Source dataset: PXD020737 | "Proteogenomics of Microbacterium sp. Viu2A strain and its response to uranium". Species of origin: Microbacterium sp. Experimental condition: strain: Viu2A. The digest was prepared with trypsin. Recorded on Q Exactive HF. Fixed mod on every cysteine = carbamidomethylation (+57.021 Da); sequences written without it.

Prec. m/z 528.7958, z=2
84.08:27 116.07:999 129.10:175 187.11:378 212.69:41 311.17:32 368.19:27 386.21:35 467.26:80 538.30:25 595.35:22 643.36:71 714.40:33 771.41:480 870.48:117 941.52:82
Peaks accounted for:
  116.07 y1
  187.11 y2
  643.36 b7
  714.40 b8
  771.41 b9
  386.21 b9^2
  870.48 b10
  941.52 b11
  311.17 internal PAAA
  368.19 internal PAAAG
  467.26 internal PAAAGV
  84.08 imm. K-17
Peptide call: AGFKPAAAGVAP
How sure: very likely, 90%
PTMs: none; Chemical formula: C49H77N13O13; Error: +0.6 ppm; Matched intensity: 90%; Neutral mass: 1055.577 Da; Stretches of unproven order: A1-A7